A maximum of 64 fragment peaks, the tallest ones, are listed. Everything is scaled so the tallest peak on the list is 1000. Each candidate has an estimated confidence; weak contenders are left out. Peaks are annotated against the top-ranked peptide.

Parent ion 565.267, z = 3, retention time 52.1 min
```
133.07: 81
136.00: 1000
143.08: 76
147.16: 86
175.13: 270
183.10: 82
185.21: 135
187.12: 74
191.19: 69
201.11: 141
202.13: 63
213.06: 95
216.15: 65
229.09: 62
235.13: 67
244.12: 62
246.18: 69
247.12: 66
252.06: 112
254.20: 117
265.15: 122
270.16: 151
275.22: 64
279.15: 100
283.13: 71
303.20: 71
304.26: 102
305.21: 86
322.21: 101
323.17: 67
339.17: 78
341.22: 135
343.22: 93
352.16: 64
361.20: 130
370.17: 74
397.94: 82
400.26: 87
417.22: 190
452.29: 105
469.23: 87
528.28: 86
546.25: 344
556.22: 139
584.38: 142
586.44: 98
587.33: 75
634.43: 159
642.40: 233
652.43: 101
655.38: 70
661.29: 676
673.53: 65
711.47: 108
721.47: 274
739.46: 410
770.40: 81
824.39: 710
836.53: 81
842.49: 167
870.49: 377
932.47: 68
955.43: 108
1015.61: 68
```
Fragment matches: {"y1": 175.13, "y2": 246.18, "y3": 303.20, "y4": 417.22, "y5": 546.25, "y6": 661.29, "y7": 824.39, "y8": 955.43, "b2": 254.20, "b4": 452.29, "b5^2+": 283.13, "b6": 652.43, "b7": 739.46, "b7^2+": 370.17, "b8": 870.49, "y2-NH3": 229.09, "y4-NH3": 400.26, "y5-H2O": 528.28, "y8-H2O^2+": 469.23, "y10-H2O^2+": 556.22, "b6-H2O": 634.43, "b7-H2O^2+": 361.20, "b9-H2O": 1015.61, "Y immonium": 136.00}
Possible sequences:
* PRPTLSSMYDENGAR (prob. 0.99)
Modifications: none
Elemental formula: C70H112N22O25S
Theoretical neutral mass: 1692.7890 Da
Intensity explained: 58%
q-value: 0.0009
Protein's organism: Prymnesium parvum
Precursor neutral mass: 1692.779 Da
Residues the ladder does not order: P1-R2, P3-T4

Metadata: Origin (species): Prymnesium parvum. Conditions of this sample: strain: 12B1; material: lyophilized cell pellet; extract: tryptic peptides (urea/SDS lysate). Enzyme: trypsin. Acquired on Orbitrap Fusion with HCD. Fragment masses are of low resolution, good to about 0.5 m/z.